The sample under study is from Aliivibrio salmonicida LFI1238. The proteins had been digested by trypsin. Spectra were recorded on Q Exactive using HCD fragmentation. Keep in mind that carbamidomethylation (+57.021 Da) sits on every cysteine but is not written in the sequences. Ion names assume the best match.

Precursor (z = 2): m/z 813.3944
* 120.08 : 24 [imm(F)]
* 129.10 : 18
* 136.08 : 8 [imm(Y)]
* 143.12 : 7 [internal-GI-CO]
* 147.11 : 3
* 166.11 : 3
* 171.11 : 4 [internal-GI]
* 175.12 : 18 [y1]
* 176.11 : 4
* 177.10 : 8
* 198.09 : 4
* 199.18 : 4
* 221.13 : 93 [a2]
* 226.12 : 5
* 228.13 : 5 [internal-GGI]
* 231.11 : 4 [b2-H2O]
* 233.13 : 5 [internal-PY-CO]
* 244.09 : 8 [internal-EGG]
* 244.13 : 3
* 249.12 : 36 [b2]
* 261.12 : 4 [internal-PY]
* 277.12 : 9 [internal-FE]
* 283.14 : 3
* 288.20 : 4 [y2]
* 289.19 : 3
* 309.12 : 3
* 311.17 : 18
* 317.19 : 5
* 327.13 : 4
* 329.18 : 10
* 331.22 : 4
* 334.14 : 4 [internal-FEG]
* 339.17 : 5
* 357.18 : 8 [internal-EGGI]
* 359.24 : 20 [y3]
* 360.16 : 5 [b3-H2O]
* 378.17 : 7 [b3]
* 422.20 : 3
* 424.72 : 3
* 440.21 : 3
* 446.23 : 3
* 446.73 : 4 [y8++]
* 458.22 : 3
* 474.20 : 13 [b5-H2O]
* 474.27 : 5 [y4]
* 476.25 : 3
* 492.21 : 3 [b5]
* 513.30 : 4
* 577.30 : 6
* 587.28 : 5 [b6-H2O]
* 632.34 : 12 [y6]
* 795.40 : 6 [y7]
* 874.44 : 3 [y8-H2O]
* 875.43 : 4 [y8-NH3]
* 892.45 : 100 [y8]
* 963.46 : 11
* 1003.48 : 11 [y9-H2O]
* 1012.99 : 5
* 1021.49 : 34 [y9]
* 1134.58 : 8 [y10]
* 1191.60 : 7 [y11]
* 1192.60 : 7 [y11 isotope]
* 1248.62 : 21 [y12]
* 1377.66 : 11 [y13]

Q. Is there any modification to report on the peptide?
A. No.

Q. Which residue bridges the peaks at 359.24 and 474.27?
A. Observed 115.03, residue mass 115.03, matched to aspartate (D).

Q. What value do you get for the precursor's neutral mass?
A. The value is 1624.774 Da, the product of (m/z − 1.00728) and 2.

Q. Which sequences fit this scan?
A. TFEGGIEPYGTDALR, probability 99%